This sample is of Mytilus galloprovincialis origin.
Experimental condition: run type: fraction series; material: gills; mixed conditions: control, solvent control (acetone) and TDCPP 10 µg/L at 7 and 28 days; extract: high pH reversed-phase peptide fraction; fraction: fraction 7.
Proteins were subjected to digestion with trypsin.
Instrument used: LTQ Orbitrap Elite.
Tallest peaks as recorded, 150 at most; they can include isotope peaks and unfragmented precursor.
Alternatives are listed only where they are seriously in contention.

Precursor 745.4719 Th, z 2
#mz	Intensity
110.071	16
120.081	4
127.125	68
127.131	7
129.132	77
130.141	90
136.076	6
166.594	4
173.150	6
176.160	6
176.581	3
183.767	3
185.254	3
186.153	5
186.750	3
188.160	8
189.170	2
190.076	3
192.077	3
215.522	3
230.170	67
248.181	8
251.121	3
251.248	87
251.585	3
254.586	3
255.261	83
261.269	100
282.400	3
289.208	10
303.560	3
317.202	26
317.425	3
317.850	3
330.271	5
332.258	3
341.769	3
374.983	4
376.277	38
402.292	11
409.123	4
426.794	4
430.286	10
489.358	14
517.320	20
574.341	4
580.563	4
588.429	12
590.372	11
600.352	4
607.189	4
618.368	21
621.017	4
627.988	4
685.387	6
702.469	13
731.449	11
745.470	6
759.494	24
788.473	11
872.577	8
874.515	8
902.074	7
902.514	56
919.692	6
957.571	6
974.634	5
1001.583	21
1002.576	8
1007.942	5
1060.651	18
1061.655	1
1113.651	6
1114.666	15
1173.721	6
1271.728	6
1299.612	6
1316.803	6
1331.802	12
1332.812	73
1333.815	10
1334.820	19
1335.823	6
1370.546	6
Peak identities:
376.277	y1
489.358	y2
588.429	y3
702.469	y4
759.494	y5
872.577	y6
1060.651	y8
317.202	b1
430.286	b2
517.320	b3
618.368	b4
731.449	b5
788.473	b6
902.514	b7
1001.583	b8
1114.666	b9
600.352	b4-18
289.208	a1
402.292	a2
590.372	a4
874.515	a7
745.470	prec(2+)
230.170	tag ion
127.125	tag reporter
127.131	tag reporter
129.132	tag reporter
130.141	tag reporter
1061.655	y8+i
Assignment: (+229.16)-SLSTLGNVIK(+229.16)
Confidence: confident, 99%
Close rivals: -
Theoretical neutral mass: 1488.9281 Da
Mass error: +0.8 ppm
Intensity explained: 52%
Backbone bonds with an ion: 9 of 9
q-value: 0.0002
Protein: Kinesin-like protein 6 (MGAL_10B046120, A0A8B6DI88)
Residues: 286-295
Order not shown by the fragments: none